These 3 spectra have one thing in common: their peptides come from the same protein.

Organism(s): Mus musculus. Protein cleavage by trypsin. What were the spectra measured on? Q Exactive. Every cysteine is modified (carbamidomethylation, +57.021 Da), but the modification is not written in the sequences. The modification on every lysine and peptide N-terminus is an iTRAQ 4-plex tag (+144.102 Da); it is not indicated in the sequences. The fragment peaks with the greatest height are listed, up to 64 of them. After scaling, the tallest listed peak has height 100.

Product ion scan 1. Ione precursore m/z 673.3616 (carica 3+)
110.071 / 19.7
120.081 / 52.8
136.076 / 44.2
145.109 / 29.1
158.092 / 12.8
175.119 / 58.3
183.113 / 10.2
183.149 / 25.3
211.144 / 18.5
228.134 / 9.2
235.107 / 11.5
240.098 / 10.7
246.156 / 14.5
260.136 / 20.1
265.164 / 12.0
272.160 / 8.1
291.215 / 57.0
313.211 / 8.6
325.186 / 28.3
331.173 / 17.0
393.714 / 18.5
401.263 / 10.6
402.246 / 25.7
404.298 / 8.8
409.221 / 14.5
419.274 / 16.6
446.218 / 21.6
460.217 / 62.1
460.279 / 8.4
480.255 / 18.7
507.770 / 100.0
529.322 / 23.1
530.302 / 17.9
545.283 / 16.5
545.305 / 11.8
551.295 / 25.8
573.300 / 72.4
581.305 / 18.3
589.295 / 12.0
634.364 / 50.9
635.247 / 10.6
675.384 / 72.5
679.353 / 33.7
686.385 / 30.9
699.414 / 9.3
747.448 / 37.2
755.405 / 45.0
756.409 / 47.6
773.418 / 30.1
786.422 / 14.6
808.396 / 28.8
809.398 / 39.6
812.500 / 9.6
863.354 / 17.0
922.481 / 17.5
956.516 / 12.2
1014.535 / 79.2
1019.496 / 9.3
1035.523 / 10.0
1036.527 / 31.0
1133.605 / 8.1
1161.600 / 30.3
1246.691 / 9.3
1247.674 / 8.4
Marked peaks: 573.300 = b4, 460.217 = b3, 175.119 = y1, 755.405 = b6-H2O, 136.076 = imm. Y, 679.353 = y6, 686.385 = b5, 773.418 = b6, 145.109 = whole tag, 808.396 = y7, 325.186 = PLN internal, 551.295 = y5, 480.255 = y4, 331.173 = b2, 409.221 = y3, 246.156 = y2, 158.092 = y1-NH3, 545.305 = a4, 1035.523 = y9
Peptide call: GEELLSPLNLEQAAYAR [secure, 99%]

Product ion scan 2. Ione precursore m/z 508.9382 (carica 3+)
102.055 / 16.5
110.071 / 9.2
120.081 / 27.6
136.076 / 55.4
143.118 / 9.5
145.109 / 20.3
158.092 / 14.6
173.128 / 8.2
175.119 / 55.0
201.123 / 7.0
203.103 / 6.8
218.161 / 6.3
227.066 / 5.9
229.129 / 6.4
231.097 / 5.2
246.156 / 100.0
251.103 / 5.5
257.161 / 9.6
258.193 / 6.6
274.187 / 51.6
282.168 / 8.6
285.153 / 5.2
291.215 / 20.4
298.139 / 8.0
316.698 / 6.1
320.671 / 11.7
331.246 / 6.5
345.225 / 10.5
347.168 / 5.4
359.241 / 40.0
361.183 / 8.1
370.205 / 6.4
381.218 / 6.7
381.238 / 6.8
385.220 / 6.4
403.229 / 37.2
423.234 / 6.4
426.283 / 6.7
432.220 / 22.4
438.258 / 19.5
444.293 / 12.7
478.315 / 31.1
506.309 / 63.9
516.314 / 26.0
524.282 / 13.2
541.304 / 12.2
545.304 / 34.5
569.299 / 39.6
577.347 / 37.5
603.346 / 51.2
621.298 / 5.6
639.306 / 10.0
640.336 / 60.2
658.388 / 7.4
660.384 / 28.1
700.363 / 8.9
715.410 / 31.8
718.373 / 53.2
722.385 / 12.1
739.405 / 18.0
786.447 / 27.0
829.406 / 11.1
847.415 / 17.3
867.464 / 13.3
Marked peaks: 246.156 = b1, 506.309 = b3, 640.336 = y11++, 175.119 = y1, 718.373 = y6, 274.187 = y2, 603.346 = y5, 359.241 = b2, 577.347 = b4, 403.229 = y3, 478.315 = a3, 660.384 = b5-H2O, 120.081 = imm. F, 516.314 = y4, 145.109 = whole tag, 847.415 = y7, 102.055 = imm. E, 158.092 = y1-NH3, 829.406 = y7-H2O, 257.161 = y2-NH3, 700.363 = y6-H2O, 173.128 = SL-CO internal, 201.123 = SL internal, 203.103 = TE-CO internal, 331.246 = a2, 385.220 = y3-H2O, 218.161 = a1, 231.097 = TE internal
Peptide call: TLFATEDSLEVR [secure, 99%]

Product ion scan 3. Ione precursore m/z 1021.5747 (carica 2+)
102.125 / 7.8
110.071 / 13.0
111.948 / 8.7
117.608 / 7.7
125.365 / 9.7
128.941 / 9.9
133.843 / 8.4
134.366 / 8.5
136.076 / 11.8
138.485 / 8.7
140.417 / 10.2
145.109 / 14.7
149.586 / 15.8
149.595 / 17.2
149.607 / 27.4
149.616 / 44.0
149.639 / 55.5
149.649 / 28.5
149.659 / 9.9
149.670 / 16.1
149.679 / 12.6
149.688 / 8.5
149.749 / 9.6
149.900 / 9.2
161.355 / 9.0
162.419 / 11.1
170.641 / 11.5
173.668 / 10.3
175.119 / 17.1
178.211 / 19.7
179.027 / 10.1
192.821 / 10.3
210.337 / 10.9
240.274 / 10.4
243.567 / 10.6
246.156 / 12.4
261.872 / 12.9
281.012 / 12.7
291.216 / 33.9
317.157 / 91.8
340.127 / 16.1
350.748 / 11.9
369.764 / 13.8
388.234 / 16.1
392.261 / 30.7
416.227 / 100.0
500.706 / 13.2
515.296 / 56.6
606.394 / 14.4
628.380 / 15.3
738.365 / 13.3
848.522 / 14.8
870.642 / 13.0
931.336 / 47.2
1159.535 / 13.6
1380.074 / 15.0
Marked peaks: 416.227 = b3, 317.157 = b2, 515.296 = b4, 291.216 = y1, 392.261 = y2, 388.234 = a3, 340.127 = SDH internal, 628.380 = b5, 848.522 = y6, 145.109 = whole tag, 606.394 = y4, 110.071 = imm. H
Peptide call: GDVVLQSDHVIETLTK [secure, 99%]

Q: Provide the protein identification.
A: Unconventional myosin-Ic (Myo1c, Q9WTI7).

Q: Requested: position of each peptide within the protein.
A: GEELLSPLNLEQAAYAR (362-378), TLFATEDSLEVR (722-733), GDVVLQSDHVIETLTK (990-1005).

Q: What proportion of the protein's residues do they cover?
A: covered=45; length=1063 residues; coverage=4%